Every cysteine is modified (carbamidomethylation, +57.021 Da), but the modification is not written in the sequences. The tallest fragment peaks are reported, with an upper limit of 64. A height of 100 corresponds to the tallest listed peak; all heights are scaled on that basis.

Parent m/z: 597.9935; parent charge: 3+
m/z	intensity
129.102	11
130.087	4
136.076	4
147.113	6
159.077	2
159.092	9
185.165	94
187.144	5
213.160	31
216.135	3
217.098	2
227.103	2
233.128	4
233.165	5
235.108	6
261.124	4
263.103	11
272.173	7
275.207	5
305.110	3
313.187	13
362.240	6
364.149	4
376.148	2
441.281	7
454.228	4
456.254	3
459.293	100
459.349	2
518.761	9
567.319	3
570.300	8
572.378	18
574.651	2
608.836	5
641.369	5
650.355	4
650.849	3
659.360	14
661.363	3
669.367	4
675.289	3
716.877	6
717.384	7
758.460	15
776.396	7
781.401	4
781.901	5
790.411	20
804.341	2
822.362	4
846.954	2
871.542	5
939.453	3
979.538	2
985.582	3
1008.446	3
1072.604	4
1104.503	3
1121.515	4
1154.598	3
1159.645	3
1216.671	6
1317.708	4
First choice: VIFDTGSSNLWIPSKK, 99%
Mods: none; Elemental formula: C83H130N20O24; Monoisotopic mass: 1790.9567 Da; Precursor mass error: +1.1 ppm; Explained intensity: 80%; Source protein: Peptidase A1 domain-containing protein (PSYICH_LOCUS2317, A0A9P0CCU8); Taxon: Psylliodes chrysocephalus; Neutral mass: 1790.959 Da
Annotated peaks: 459.293 = y4, 185.165 = a2, 213.160 = b2, 790.411 = y14++, 572.378 = y5, 758.460 = y6, 659.360 = y12++, 313.187 = int PSK, 263.103 = int FD, 129.102 = y1-H2O, 159.092 = imm W, 441.281 = y4-H2O, 717.384 = y13++ isotope, 235.108 = int FD-CO, 362.240 = y3, 716.877 = y13++, 147.113 = y1, 1216.671 = y11, 781.901 = y14-NH3++, 275.207 = y2, 608.836 = y11++, 871.542 = y7, 1072.604 = y9, 1317.708 = y12, 364.149 = int FDT, 130.087 = y1-NH3, 650.355 = y12-H2O++, 781.401 = y14-H2O++, 216.135 = int SK, 650.849 = y12-NH3++, 985.582 = y8, 1159.645 = y10, 159.077 = int TG, 846.954 = y15++

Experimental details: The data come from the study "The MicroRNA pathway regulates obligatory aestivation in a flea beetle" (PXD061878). The sample is from Psylliodes chrysocephalus. Sample details: material: whole body, adult females (pool of 4). The protein sample was treated with trypsin for digestion. Spectra were recorded on Q Exactive using HCD fragmentation.